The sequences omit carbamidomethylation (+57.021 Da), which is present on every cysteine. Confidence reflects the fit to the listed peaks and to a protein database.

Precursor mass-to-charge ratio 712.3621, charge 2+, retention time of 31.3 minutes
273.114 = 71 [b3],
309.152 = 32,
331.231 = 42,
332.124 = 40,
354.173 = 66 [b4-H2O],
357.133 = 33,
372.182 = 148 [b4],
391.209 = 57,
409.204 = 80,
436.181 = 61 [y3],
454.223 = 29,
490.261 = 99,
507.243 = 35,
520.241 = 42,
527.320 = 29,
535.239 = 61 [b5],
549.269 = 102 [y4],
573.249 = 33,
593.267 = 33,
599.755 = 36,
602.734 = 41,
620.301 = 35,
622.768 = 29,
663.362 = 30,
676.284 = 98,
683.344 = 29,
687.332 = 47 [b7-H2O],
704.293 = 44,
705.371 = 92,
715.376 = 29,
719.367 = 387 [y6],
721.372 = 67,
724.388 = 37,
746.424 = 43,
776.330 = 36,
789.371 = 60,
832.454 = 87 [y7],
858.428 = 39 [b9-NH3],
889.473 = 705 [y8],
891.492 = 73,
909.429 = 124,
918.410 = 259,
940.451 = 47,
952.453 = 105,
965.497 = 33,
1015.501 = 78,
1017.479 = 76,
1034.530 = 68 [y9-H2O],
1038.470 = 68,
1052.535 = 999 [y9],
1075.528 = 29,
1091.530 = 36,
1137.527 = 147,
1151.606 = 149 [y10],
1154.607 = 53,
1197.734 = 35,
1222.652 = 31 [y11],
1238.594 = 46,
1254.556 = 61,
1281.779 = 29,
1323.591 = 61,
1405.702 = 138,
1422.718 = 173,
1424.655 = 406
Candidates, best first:
- SNAVYGIGLLCEK [99%]
PTMs: only the fixed ones
Molecular formula: C62H102N16O20S
Theoretical neutral mass: 1422.7177 Da
Share of listed intensity explained: 47%
Bonds covered: 8 of 12
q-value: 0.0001
Protein match: Importin N-terminal domain-containing protein (PDIGIT_LOCUS5063, A0A9W4XKM9)
Protein positions: 941-953
Order not fixed by the main ion series: S1-N2, G8-L9, C11-K13
Likely also present: WTVEGSDGFDALK (2+), giving y3 331.231, y9 909.429, y10 1038.470, y11 1137.527

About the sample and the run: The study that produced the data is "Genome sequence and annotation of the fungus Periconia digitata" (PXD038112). Biological source: Periconia digitata. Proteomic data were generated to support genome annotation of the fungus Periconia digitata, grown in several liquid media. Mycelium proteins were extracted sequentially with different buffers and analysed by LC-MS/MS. Conditions of this sample: strain: Y3 (CNCM I-4278); material: mycelium. Peptides were generated by digestion with trypsin. Mass spectrometer used: timsTOF Pro.